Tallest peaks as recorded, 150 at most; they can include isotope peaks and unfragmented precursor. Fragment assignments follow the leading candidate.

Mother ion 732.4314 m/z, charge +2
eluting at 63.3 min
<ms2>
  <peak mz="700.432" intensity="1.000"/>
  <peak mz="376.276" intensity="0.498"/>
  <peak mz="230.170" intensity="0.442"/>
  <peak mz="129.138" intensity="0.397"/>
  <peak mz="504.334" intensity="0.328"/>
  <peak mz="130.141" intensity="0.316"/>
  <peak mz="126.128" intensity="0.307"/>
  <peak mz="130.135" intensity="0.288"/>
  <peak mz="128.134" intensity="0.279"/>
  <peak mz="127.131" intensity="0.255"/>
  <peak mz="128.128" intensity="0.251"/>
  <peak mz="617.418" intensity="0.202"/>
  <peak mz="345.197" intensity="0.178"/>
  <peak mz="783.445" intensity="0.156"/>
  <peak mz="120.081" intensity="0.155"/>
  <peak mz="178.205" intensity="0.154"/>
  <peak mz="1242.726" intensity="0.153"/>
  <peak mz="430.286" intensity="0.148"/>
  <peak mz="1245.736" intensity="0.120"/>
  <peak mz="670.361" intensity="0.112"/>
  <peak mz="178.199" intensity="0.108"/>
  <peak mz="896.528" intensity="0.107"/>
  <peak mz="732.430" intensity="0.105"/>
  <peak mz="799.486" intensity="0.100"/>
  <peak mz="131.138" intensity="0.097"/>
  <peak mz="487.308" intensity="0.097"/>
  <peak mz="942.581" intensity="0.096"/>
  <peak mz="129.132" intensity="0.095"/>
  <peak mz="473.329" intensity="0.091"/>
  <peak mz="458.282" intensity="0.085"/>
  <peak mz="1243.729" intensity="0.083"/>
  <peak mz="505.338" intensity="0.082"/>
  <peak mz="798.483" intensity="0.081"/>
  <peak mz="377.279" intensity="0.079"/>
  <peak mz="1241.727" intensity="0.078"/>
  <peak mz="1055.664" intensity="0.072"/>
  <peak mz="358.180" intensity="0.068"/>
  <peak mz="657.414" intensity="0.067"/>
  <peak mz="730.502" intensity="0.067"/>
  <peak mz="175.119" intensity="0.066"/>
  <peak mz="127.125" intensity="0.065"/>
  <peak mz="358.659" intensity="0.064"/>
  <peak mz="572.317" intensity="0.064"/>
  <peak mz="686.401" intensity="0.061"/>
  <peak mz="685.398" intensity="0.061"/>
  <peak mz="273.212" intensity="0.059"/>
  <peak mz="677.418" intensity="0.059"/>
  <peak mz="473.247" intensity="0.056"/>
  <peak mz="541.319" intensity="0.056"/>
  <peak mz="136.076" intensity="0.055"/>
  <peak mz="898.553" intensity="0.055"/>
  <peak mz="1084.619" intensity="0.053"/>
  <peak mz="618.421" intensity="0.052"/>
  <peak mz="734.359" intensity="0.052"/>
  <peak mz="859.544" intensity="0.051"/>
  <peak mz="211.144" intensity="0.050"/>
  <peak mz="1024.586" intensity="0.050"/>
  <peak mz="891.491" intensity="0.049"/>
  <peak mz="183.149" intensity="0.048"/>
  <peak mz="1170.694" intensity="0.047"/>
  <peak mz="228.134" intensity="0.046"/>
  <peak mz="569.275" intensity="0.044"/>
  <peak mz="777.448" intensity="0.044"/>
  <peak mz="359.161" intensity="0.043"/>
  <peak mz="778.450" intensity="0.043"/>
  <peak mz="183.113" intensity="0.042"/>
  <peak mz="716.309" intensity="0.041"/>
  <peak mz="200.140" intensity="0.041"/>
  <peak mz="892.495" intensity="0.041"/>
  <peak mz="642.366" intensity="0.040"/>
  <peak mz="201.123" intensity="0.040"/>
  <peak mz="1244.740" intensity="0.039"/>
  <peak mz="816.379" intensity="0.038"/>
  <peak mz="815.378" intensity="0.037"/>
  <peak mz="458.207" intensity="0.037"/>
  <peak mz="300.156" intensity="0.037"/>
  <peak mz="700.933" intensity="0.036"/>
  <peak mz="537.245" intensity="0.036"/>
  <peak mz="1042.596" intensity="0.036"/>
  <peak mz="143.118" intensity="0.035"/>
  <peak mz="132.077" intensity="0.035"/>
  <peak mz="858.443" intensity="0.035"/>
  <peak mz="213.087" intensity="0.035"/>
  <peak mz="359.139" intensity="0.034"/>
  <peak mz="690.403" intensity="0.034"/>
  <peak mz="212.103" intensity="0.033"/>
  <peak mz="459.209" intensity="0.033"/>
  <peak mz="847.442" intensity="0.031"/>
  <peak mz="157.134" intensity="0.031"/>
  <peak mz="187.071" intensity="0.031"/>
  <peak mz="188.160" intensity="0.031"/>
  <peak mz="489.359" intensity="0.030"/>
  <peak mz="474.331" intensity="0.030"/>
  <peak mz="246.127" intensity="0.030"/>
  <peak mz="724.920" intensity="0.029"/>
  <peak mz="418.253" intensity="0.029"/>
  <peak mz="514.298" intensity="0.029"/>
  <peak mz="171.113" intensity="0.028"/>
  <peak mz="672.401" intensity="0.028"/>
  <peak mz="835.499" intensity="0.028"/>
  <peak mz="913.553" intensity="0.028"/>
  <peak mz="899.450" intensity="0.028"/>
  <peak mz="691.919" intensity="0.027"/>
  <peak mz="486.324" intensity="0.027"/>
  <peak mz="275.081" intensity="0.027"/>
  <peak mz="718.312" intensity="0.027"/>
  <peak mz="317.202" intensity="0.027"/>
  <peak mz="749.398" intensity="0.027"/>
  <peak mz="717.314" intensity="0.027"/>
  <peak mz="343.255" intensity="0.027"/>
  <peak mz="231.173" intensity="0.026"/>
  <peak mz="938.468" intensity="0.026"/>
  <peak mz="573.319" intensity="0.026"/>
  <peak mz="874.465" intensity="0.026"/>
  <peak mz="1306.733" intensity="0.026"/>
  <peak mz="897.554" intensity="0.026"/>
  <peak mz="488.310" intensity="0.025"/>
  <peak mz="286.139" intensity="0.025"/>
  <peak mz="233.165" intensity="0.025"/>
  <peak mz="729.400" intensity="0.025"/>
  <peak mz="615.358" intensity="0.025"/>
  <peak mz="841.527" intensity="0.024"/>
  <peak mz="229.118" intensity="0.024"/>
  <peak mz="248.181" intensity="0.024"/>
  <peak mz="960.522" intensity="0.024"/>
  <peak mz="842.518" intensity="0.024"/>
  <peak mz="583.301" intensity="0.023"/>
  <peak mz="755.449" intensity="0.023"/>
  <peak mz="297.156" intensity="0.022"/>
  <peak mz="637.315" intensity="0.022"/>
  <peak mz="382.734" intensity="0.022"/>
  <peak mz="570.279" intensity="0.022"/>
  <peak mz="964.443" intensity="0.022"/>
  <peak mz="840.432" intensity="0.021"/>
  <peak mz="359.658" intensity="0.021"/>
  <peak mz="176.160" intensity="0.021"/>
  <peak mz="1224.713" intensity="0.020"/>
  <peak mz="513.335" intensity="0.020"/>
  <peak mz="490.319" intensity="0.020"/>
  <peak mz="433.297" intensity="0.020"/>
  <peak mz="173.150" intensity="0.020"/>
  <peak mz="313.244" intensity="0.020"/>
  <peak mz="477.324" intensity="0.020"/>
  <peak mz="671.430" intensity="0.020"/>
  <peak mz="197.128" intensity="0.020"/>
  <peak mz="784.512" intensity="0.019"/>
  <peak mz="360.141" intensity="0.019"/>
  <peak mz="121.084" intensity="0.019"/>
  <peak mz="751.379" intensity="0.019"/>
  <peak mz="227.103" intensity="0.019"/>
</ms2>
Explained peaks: 376.28 y1 +K[TMT6plex] | 504.33 y2 +Q | 617.42 y3 +L | 730.50 y4 +L | 859.54 y5 +E | 345.20 b1 +[TMT6plex]-D | 458.28 b2 +I | 734.36 b4 +M[Oxidation]E | 847.44 b5 +L | 960.52 b6 +L | 486.32 y2-H2O | 487.31 y2-NH3 | 841.53 y5-H2O | 842.52 y5-NH3 | 942.58 y6-CH4SO | 1055.66 y7-CH4SO | 541.32 b3-CH4SO | 670.36 b4-CH4SO | 783.45 b5-CH4SO | 896.53 b6-CH4SO | 1024.59 b7-CH4SO | 317.20 a1 | 430.29 a2 | 700.43 parent-CH4SO 2+ | 732.43 parent 2+ | 230.17 tag ion | 126.13 tag reporter | 127.13 tag reporter | 127.13 tag reporter | 128.13 tag reporter | 128.13 tag reporter | 129.13 tag reporter | 129.14 tag reporter | 130.14 tag reporter | 130.14 tag reporter | 131.14 tag reporter | 231.17 tag ion M+1 | 377.28 y1 M+1 | 488.31 y2-NH3 M+1 | 505.34 y2 M+1 | 618.42 y3 M+1 | 700.93 parent-CH4SO 2+ M+1
Proposed peptide: [TMT6plex]-DIM[Oxidation]ELLQK[TMT6plex] (firm)
PTMs: a TMT 6/10/11-plex tag on the N-terminus, oxidation on M3 and a TMT 6/10/11-plex tag on K8; Elemental formula: C59[13C]8H116N12[15N]2O19S; Theoretical neutral mass: 1462.8471 Da; Mass error: +0.8 ppm; Matched intensity: 60%; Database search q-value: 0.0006; Protein match: UDP-glucuronosyltransferase 3A1 (Ugt3a1, Q3UP75); Position in protein: 128-135; Organism: Mus musculus; Observed mass: 1462.848 Da

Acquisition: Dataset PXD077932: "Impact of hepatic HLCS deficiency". The sample was obtained from Mus musculus. Sample details: run type: fraction series; material: liver; genotype: Hlcs floxed; time: 24 h fasted; tmt mix: eGFP-injected control and iCre-injected Hlcs liver knockout; fraction: 9. The digesting enzyme was trypsin. Instrument: Orbitrap Fusion Lumos; fragmentation: HCD.